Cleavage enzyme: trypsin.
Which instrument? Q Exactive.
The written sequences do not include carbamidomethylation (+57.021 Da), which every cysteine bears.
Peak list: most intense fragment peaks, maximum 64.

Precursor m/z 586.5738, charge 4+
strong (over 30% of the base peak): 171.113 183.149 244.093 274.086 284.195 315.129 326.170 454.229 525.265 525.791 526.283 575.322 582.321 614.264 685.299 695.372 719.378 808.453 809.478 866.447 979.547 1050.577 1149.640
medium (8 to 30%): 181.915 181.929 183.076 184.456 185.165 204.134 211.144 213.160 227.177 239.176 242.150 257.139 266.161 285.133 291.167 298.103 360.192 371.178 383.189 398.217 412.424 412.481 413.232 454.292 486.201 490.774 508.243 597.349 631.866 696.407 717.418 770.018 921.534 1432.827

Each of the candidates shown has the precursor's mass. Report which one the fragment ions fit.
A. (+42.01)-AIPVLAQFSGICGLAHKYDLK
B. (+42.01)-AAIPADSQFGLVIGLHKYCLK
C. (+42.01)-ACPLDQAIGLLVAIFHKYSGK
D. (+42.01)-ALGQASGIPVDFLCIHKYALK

Candidate C: (+42.01)-ACPLDQAIGLLVAIFHKYSGK. Tally of matched b and y ions: 1 for A, 1 for B, 15 for C and 1 for D.

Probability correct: 90%
Fragment annotation:
mz,ion
204.13,y2
291.17,y3
454.23,y4
582.32,y5
719.38,y6
360.19,y6^2
866.45,y7
979.55,y8
1050.58,y9
525.79,y9^2
1149.64,y10
575.32,y10^2
631.87,y11^2
1432.83,y13
274.09,b2
171.11,int. IG
183.15,int. PL-CO
185.17,int. LV-CO
211.14,int. PL
213.16,int. LV
227.18,int. LL
242.15,int. AIG
244.09,int. DQ
257.14,int. FH-CO
266.16,int. HK
284.20,int. IGL
285.13,int. FH
315.13,int. DQA
326.17,int. PLD
398.22,int. IFH
413.23,int. FHK
486.20,int. CPLD
525.27,int. PLDQA